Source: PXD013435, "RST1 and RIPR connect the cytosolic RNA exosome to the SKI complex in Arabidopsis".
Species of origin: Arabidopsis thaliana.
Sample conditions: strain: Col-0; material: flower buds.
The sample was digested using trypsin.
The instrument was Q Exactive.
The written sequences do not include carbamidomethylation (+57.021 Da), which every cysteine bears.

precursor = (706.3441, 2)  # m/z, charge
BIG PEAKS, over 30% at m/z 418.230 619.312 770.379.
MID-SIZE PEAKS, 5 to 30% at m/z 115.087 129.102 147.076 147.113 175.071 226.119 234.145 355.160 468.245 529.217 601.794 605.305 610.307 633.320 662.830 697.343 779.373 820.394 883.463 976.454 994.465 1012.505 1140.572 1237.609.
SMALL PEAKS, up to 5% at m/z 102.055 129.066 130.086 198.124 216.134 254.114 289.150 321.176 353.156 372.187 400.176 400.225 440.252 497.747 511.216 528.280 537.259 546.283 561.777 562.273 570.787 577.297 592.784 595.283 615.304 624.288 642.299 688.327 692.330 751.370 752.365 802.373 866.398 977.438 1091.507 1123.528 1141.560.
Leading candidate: SSPQEIHSQPSSK (confident)
Mods: none; Molecular formula: C58H94N18O23; Calculated mass: 1410.6739 Da; Bonds covered: 12 of 12; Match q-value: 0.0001; Order taken from the database: none
Explained peaks: 619.312 [y11 2+], 418.230 [y4], 770.379 [y7], 1012.505 [y9], 226.119 [internal PQ], 355.160 [internal PQE], 633.320 [y6], 883.463 [y8], 994.465 [b9], 234.145 [y2], 1237.609 [y11], 610.307 [y11-H2O 2+], 147.076 [a2], 468.245 [internal PQEI], 662.830 [y12 2+], 605.305 [internal PQEIH], 976.454 [b9-H2O], 529.217 [b5], 175.071 [b2], 697.343 [parent-H2O 2+], 129.102 [y1-H2O], 147.113 [y1], 779.373 [b7], 1140.572 [y10], 570.787 [y10 2+], 752.365 [y7-H2O], 198.124 [internal PQ-CO], 400.225 [y4-H2O], 546.283 [y5], 321.176 [y3], 562.273 [y10-NH3 2+], 254.114 [b3-H2O], 1123.528 [y10-NH3], 511.216 [b5-H2O], 102.055 [E immonium], 642.299 [b6], 561.777 [y10-H2O 2+], 866.398 [b8], 130.086 [y1-NH3], 751.370 [a7], 353.156 [internal HSQ], 216.134 [y2-H2O], 528.280 [y5-H2O], 977.438 [b9-NH3], 537.259 [b10-H2O 2+], 400.176 [b4], 372.187 [a4], 1091.507 [b10], 615.304 [y6-H2O], 497.747 [y9-H2O 2+]